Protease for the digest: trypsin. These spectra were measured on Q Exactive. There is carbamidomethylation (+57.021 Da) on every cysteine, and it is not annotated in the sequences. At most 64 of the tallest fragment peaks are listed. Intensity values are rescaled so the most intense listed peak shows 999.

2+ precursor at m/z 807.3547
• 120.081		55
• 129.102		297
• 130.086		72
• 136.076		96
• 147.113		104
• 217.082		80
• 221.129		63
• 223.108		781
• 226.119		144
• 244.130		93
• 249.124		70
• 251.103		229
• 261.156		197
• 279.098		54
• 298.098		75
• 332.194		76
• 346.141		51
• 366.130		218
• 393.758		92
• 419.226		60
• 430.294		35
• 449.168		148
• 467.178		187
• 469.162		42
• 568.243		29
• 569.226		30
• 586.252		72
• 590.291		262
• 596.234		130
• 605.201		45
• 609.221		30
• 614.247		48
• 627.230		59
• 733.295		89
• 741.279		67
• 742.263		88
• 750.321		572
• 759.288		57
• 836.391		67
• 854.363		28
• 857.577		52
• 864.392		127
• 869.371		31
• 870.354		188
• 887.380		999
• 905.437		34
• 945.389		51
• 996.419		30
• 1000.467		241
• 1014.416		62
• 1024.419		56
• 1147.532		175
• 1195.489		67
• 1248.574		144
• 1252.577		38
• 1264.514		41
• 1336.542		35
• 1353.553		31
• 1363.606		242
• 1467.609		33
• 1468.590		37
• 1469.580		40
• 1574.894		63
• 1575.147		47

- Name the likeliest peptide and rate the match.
  SYDTFLHCGNSANK (confidence 0.99)

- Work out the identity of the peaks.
  immonium F 120.081, y1-H2O 129.102, y1-NH3 130.086, immonium Y 136.076, y1 147.113, DT internal 217.082, TF-CO internal 221.129, a2 223.108, y2-NH3 244.130, TF internal 249.124, b2 251.103, y2 261.156, YD internal 279.098, HC internal 298.098, y3 332.194, b3 366.130, y4 419.226, b4-H2O 449.168, b4 467.178, HCGN internal 469.162, a5 586.252, y6 590.291, b5-H2O 596.234, b5 614.247, y7-NH3 733.295, y7 750.321, a7 836.391, b7 864.392, y8-H2O 869.371, y8-NH3 870.354, y8 887.380, y9 1000.467, b8 1024.419, y10 1147.532, b10 1195.489, y11 1248.574, b11-H2O 1264.514, b12 1353.553, y12 1363.606, b13 1467.609

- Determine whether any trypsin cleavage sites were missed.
  Zero.